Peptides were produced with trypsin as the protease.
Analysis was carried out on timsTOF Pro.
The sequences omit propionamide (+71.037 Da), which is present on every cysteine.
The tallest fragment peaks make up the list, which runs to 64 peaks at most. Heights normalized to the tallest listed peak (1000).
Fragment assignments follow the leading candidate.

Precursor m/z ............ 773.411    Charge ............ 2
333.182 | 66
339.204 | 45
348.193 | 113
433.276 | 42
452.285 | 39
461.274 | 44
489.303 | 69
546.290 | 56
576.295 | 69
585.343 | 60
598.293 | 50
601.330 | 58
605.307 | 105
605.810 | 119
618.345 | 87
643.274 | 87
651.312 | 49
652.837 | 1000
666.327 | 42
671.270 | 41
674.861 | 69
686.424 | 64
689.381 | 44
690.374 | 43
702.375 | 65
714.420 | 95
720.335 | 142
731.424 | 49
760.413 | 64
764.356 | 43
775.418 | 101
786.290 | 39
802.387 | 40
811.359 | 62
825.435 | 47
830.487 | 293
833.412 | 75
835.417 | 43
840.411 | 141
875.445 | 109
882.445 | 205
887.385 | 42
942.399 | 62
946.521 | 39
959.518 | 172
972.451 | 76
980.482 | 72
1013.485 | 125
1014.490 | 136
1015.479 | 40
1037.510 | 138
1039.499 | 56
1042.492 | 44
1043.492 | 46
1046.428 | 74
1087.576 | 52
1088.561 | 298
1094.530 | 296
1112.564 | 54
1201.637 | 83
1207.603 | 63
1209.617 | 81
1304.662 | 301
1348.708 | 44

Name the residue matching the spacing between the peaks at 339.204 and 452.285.
They sit 113.081 apart, and that matches leucine or isoleucine (L/I) (residue mass 113.084).

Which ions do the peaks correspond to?
333.182 [y3] | 546.290 [y5] | 720.335 [y6] | 833.412 [y7] | 980.482 [y8] | 1037.510 [y9] | 1094.530 [y10] | 1207.603 [y11] | 1304.662 [y12] | 652.837 [y12++] | 702.375 [y13++] | 339.204 [b4] | 452.285 [b5] | 585.343 [PLGGFL internal]

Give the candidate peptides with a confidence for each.
AAVPLGGFLCNVADK
Posterior probability: 99%
Competing matches: nothing close

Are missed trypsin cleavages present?
No.